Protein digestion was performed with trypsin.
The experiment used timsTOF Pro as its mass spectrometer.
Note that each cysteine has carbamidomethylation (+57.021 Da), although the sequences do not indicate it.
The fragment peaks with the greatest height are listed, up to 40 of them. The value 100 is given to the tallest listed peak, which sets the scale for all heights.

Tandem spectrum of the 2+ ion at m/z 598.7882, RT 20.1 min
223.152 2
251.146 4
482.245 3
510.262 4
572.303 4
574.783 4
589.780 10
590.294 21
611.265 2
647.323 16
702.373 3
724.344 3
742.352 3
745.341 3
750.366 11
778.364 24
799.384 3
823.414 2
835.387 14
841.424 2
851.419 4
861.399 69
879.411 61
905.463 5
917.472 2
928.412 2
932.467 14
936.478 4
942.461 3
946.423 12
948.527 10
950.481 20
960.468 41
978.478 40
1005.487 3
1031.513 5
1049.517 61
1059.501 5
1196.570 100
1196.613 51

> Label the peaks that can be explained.
m/z 946.423: y9
m/z 1059.501: y10
m/z 251.146: b2
m/z 590.294: b5
m/z 647.323: b6
m/z 778.364: b7
m/z 879.411: b8
m/z 978.478: b9
m/z 1049.517: b10
m/z 928.412: y9-18
m/z 861.399: b8-18
m/z 960.468: b9-18
m/z 1031.513: b10-18
m/z 223.152: a2
m/z 750.366: a7
m/z 851.419: a8
m/z 950.481: a9
m/z 589.780: p-18^2+
m/z 1196.570: p

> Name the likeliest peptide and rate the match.
HLTTHGMTVAE
Posterior probability: 0.99
Not ruled out: none close

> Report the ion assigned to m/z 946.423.
The peak at m/z 946.423 belongs to y9, i.e. the last 9 residues (TTHGMTVAE), charge 1+.

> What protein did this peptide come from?
ROS/MUCR transcriptional regulator MucR1 (mucR1, A0A0H3C569), residues 86 to 96.